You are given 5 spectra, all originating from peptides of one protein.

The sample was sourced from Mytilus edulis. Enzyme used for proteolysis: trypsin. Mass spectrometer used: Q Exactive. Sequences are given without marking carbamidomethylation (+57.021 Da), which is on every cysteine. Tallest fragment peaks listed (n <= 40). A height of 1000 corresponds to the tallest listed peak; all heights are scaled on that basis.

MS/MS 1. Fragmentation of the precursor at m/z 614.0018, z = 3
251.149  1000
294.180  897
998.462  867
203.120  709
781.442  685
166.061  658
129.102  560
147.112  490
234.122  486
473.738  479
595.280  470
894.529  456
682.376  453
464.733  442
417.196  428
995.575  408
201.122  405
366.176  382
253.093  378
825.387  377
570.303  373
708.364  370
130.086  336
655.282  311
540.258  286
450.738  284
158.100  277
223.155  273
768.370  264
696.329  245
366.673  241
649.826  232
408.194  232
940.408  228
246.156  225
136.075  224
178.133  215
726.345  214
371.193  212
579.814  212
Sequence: IHDLTQHTIVTSTVFK
Posterior probability: 99%
Alternatives: n/a
Peak annotations:
251.149  1000 = b2+
294.180  897 = y2+
998.462  867 = unknown
203.120  709 = unknown
781.442  685 = y7+
166.061  658 = unknown
129.102  560 = y1-H2O+
147.112  490 = y1+
234.122  486 = unknown
473.738  479 = b8++
595.280  470 = unknown
894.529  456 = y8+
682.376  453 = y6+
464.733  442 = b8-H2O++
417.196  428 = unknown
995.575  408 = y9+
201.122  405 = int. VT
366.176  382 = b3+
253.093  378 = int. HD
825.387  377 = unknown
570.303  373 = unknown
708.364  370 = b6+
130.086  336 = y1-NH3+
655.282  311 = unknown
540.258  286 = unknown
450.738  284 = unknown
158.100  277 = unknown
223.155  273 = a2+
768.370  264 = unknown
696.329  245 = unknown
366.673  241 = unknown
649.826  232 = unknown
408.194  232 = unknown
940.408  228 = unknown
246.156  225 = unknown
136.075  224 = unknown
178.133  215 = unknown
726.345  214 = unknown
371.193  212 = unknown
579.814  212 = b10++

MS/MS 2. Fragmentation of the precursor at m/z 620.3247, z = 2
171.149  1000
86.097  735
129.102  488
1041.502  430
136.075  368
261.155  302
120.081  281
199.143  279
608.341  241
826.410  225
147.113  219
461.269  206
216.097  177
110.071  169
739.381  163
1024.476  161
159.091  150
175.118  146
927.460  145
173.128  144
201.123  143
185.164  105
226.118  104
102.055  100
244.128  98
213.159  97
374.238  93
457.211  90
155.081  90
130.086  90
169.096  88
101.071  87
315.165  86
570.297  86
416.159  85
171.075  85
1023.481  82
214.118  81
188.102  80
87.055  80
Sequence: VVNTSMFSINK
Posterior probability: 99%
Alternatives: n/a
Peak annotations:
171.149  1000 = a2+
86.097  735 = imm(L/I)
129.102  488 = y1-H2O+
1041.502  430 = y9+
136.075  368 = unknown
261.155  302 = y2+
120.081  281 = imm(F)
199.143  279 = b2+
608.341  241 = y5+
826.410  225 = y7+
147.113  219 = y1+
461.269  206 = y4+
216.097  177 = int. NT
110.071  169 = unknown
739.381  163 = y6+
1024.476  161 = y9-NH3+
159.091  150 = unknown
175.118  146 = unknown
927.460  145 = y8+
173.128  144 = int. SI-CO
201.123  143 = int. SI
185.164  105 = unknown
226.118  104 = unknown
102.055  100 = unknown
244.128  98 = y2-NH3+
213.159  97 = unknown
374.238  93 = y3+
457.211  90 = unknown
155.081  90 = unknown
130.086  90 = y1-NH3+
169.096  88 = unknown
101.071  87 = unknown
315.165  86 = int. VNT
570.297  86 = unknown
416.159  85 = unknown
171.075  85 = unknown
1023.481  82 = y9-H2O+
214.118  81 = int. VN
188.102  80 = int. NT-CO
87.055  80 = imm(N)

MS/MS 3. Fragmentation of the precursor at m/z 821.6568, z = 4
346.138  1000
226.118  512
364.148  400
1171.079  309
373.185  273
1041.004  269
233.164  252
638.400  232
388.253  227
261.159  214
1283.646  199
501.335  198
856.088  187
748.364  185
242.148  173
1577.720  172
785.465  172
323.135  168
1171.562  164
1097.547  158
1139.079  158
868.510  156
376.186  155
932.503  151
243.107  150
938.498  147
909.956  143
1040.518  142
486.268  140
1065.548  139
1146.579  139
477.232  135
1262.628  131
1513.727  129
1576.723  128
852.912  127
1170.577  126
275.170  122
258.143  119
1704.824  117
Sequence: DTFLQNPQFLFDIKDAEDDVM[+15.9949]FHLLQK
Posterior probability: 99%
Alternatives: n/a
Peak annotations:
346.138  1000 = b3-H2O+
226.118  512 = int. PQ
364.148  400 = b3+
1171.079  309 = y19++ isotope
373.185  273 = int. PQF
1041.004  269 = unknown
233.164  252 = int. FL-CO
638.400  232 = y5+
388.253  227 = y3+
261.159  214 = int. FL
1283.646  199 = unknown
501.335  198 = y4+
856.088  187 = unknown
748.364  185 = int. PQFLFD
242.148  173 = int. LQ
1577.720  172 = y13+ isotope
785.465  172 = y6+
323.135  168 = unknown
1171.562  164 = unknown
1097.547  158 = unknown
1139.079  158 = unknown
868.510  156 = unknown
376.186  155 = int. LFD
932.503  151 = y7+
243.107  150 = int. QN
938.498  147 = unknown
909.956  143 = unknown
1040.518  142 = unknown
486.268  140 = int. PQFL
1065.548  139 = unknown
1146.579  139 = unknown
477.232  135 = b4+
1262.628  131 = unknown
1513.727  129 = unknown
1576.723  128 = y13+
852.912  127 = y14++
1170.577  126 = y19++
275.170  122 = y2+
258.143  119 = y2-NH3+
1704.824  117 = y14+

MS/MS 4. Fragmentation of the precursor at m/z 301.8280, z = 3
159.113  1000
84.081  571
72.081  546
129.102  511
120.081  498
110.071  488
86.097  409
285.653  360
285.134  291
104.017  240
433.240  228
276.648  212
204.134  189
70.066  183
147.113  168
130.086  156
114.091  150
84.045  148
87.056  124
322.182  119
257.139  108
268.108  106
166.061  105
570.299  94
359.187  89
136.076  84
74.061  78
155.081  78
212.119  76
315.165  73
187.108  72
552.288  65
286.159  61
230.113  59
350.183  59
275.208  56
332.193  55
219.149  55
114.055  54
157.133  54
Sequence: SVFHTQGK
Posterior probability: 99%
Alternatives: n/a
Peak annotations:
159.113  1000 = a2+
84.081  571 = imm(K-NH3)
72.081  546 = imm(V)
129.102  511 = y1-H2O+
120.081  498 = imm(F)
110.071  488 = imm(H)
86.097  409 = unknown
285.653  360 = y5++
285.134  291 = int. FH
104.017  240 = unknown
433.240  228 = y4+
276.648  212 = y5-H2O++
204.134  189 = y2+
70.066  183 = unknown
147.113  168 = y1+
130.086  156 = y1-NH3+
114.091  150 = unknown
84.045  148 = imm(Q-NH3)
87.056  124 = unknown
322.182  119 = unknown
257.139  108 = int. FH-CO
268.108  106 = unknown
166.061  105 = unknown
570.299  94 = y5+
359.187  89 = y6++
136.076  84 = unknown
74.061  78 = y1++
155.081  78 = unknown
212.119  76 = unknown
315.165  73 = y3-NH3+
187.108  72 = b2+
552.288  65 = y5-H2O+
286.159  61 = unknown
230.113  59 = int. TQ
350.183  59 = y6-H2O++
275.208  56 = unknown
332.193  55 = y3+
219.149  55 = unknown
114.055  54 = unknown
157.133  54 = unknown

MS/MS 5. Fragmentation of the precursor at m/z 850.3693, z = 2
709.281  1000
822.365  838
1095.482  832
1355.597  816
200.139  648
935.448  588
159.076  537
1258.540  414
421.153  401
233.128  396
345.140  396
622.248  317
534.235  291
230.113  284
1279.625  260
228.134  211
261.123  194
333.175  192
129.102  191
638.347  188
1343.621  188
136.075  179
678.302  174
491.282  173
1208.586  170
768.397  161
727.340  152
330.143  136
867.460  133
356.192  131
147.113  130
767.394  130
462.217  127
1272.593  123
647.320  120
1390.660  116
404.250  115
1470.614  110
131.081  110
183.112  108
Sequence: TGADPYCIISCEGEK
Posterior probability: 99%
Alternatives: n/a
Peak annotations:
709.281  1000 = y6+
822.365  838 = y7+
1095.482  832 = y9+
1355.597  816 = y11+
200.139  648 = unknown
935.448  588 = y8+
159.076  537 = b2+
1258.540  414 = y10+
421.153  401 = int. PYC
233.128  396 = int. PY-CO
345.140  396 = b4+
622.248  317 = y5+
534.235  291 = int. PYCI
230.113  284 = b3+
1279.625  260 = unknown
228.134  211 = unknown
261.123  194 = int. PY
333.175  192 = y3+
129.102  191 = y1-H2O+
638.347  188 = unknown
1343.621  188 = unknown
136.075  179 = imm(Y)
678.302  174 = y11++
491.282  173 = unknown
1208.586  170 = unknown
768.397  161 = unknown
727.340  152 = unknown
330.143  136 = unknown
867.460  133 = unknown
356.192  131 = unknown
147.113  130 = y1+
767.394  130 = unknown
462.217  127 = y4+
1272.593  123 = unknown
647.320  120 = int. PYCII
1390.660  116 = unknown
404.250  115 = unknown
1470.614  110 = y12+
131.081  110 = a2+
183.112  108 = unknown
Probably mixed in: NIQAEEM[+15.9949]VEFSSGLK, charge 2, m/z 849.41; its peaks: b2+ 228.134, b3+ 356.192, y4+ 404.250, y5+ 491.282, y6+ 638.347, y7+ 767.394

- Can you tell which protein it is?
  CAPN5 (MEDL_49413, A0A8S3U057).

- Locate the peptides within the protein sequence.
  SVFHTQGK (522-529), VVNTSMFSINK (829-839), DTFLQNPQFLFDIKDAEDDVMFHLLQK (864-890), IHDLTQHTIVTSTVFK (918-933), TGADPYCIISCEGEK (1016-1030).

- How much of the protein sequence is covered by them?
  The protein has 1122 residues and they cover 77 of them (7%).